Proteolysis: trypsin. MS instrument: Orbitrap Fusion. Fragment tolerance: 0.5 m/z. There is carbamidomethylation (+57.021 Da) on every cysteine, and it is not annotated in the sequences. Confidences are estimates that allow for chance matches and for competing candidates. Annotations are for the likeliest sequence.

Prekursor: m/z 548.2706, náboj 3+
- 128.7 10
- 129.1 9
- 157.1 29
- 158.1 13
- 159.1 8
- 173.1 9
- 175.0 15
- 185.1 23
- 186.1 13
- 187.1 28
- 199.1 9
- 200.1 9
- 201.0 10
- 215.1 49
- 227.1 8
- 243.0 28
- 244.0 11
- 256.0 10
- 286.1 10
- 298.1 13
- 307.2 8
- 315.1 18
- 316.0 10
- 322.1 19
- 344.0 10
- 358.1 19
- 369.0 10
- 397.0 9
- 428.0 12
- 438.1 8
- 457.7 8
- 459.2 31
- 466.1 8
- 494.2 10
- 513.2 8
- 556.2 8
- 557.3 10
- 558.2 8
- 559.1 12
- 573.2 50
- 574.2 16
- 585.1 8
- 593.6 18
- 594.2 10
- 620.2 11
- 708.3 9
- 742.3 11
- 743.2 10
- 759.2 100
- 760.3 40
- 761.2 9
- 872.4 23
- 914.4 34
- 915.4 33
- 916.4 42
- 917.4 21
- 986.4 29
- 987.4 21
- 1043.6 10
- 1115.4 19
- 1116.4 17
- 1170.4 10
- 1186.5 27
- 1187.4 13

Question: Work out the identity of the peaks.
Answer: {"y5": 759.2, "y4": 573.2, "a2": 215.1, "y5 isotope": 760.3, "y3": 459.2, "y7": 986.4, "y1-18": 157.1, "b2": 243.0, "y9": 1186.5, "y6": 872.4, "y7 isotope": 987.4, "b3": 358.1, "y8": 1115.4, "y2": 322.1, "y9^2": 593.6, "y8 isotope": 1116.4, "y4 isotope": 574.2, "y1": 175.0, "y9 isotope": 1187.4, "y7^2": 494.2, "y4-17": 556.2}

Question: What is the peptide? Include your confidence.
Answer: {"LEDVAENIWNHFR": 0.99}

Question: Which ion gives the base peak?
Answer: m/z 759.2 represents y5, namely the last 5 residues (WNHFR), charge 1+.